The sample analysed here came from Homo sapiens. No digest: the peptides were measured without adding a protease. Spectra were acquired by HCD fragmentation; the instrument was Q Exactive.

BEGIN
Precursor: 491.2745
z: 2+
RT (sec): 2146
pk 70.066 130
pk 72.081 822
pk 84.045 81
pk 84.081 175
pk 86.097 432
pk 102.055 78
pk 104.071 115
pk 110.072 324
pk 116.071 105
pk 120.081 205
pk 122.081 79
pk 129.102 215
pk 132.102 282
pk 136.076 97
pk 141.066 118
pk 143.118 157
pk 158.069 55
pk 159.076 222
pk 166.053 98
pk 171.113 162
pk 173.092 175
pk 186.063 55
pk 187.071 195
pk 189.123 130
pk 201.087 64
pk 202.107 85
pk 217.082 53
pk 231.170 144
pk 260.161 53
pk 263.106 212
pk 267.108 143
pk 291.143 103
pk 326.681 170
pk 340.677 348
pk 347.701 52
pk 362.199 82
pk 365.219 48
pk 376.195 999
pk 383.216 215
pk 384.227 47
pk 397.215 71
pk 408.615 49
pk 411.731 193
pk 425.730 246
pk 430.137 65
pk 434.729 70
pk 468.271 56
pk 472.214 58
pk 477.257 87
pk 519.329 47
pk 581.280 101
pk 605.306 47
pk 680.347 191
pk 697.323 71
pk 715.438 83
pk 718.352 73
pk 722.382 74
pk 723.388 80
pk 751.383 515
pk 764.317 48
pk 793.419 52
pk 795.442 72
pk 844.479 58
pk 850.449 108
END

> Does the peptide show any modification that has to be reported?
No reportable modification.

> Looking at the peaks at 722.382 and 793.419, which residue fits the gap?
A difference of 71.037 is observed; it matches alanine (A), residue mass 71.037.

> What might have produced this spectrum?
- HEVKEVAGI (99%)

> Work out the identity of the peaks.
72.081: imm. V; 86.097: imm. L/I; 110.072: imm. H; 132.102: y1; 425.730: b8++; 84.081: imm. K-NH3; 171.113: y2-H2O; 267.108: b2; 189.123: y2; 850.449: b8; 715.438: y7; 84.045: imm. E-H2O; 102.055: imm. E; 722.382: b6; 397.215: b7++; 844.479: y8; 260.161: y3; 793.419: b7; 605.306: b5-H2O